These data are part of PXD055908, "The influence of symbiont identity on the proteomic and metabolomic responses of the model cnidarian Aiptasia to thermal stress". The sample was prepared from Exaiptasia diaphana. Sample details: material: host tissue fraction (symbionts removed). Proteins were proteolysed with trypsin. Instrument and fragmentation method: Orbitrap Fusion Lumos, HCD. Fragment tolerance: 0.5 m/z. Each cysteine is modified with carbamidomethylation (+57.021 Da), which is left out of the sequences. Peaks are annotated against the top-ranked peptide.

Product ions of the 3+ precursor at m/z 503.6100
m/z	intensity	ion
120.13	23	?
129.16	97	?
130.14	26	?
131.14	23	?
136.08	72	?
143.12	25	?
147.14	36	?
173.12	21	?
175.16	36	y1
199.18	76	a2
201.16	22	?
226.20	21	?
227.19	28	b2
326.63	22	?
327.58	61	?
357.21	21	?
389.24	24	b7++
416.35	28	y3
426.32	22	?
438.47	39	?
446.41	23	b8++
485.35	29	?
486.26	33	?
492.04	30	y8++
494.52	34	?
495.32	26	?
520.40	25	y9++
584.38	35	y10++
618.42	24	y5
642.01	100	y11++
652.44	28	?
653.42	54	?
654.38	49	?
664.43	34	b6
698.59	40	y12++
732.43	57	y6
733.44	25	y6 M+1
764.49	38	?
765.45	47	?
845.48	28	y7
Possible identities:
1) LIDKGHINSDQIR	0.99
Mods: none
Calculated monoisotopic mass: 1507.8107 Da
Precursor error: -1.7 ppm
Matched intensity: 41%
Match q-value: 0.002
Precursor neutral mass: 1507.808 Da
Residues whose order the peaks leave open: S9-D10, Q11-I12